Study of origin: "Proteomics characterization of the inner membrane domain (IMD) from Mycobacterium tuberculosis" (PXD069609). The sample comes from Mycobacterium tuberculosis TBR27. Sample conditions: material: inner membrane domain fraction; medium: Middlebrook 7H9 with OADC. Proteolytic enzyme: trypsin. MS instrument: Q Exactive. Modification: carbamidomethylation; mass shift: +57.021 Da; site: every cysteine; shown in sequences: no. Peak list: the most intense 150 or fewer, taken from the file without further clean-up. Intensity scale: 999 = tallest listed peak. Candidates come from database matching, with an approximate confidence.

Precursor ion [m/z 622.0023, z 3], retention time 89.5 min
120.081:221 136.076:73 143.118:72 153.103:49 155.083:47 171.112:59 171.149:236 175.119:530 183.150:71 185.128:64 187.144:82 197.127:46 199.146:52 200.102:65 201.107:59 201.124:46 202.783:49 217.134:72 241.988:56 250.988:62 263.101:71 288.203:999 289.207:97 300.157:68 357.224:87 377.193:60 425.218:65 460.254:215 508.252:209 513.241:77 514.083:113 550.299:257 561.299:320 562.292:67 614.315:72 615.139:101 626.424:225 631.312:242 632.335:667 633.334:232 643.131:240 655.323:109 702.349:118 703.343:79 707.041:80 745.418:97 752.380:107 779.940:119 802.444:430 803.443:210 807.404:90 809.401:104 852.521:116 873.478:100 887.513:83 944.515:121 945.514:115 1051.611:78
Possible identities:
1. VVGAFFDAIAAGIATGDIR [0.99]
Mass error: -2.1 ppm
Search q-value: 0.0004
Source protein: HTH-type transcriptional regulator Rv1816 (Rv1816, P9WMC9)
Organism: Mycobacterium tuberculosis
Neutral mass: 1862.985 Da
Order not fixed by the main ion series: G3-A8, G16-D17
Identified fragments:
y1: 175.119
y2: 288.203
y4: 460.254
y5: 561.299
y6: 632.335
y7: 745.418
y8: 802.444
y9: 873.478
y10: 944.515
b2: 199.146
b8: 807.404
a2: 171.149
GI-CO internal: 143.118
GI internal: 171.112
AI internal: 185.128
AAG internal: 200.102
FD internal: 263.101
DAI internal: 300.157
F immonium: 120.081
y2 M+1: 289.207
y6 M+1: 633.334
y8 M+1: 803.443
y10 M+1: 945.514